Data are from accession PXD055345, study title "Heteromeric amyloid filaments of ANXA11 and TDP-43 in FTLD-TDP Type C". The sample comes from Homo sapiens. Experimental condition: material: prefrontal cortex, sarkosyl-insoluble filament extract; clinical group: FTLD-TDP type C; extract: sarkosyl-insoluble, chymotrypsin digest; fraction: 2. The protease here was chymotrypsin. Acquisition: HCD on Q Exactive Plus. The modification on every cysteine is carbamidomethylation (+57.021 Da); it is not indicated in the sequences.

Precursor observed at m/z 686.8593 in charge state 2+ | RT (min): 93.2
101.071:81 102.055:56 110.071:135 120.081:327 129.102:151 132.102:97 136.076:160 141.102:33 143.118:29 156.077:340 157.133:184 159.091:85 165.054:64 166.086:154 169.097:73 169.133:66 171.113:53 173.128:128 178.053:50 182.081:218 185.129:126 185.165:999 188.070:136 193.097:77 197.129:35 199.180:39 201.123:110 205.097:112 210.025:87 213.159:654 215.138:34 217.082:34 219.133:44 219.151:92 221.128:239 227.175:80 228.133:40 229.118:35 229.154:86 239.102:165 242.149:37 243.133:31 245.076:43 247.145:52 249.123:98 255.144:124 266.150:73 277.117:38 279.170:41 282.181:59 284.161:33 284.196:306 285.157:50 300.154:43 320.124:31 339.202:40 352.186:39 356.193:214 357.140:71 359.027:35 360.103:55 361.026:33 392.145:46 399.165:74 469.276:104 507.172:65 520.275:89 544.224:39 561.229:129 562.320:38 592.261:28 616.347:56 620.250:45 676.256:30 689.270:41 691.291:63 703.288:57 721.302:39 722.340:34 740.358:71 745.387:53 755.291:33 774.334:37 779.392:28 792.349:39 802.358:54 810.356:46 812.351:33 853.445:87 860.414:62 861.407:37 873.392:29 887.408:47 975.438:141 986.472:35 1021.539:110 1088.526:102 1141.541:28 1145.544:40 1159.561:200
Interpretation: TFAEKYLPALGY - near certain
Modifications: none
Intensity explained: 17%
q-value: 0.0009
Observed mass: 1371.704 Da
Order taken from the database: T1-F2, A3-Y6, P8-A9
What each peak is: 102.055 imm(E), 120.081 imm(F), 136.076 imm(Y), 182.081 y(1), 221.128 a(2), 239.102 y(2), 249.123 b(2), 352.186 y(3), 520.275 y(5), 740.358 b(6), 853.445 b(7), 1021.539 b(9)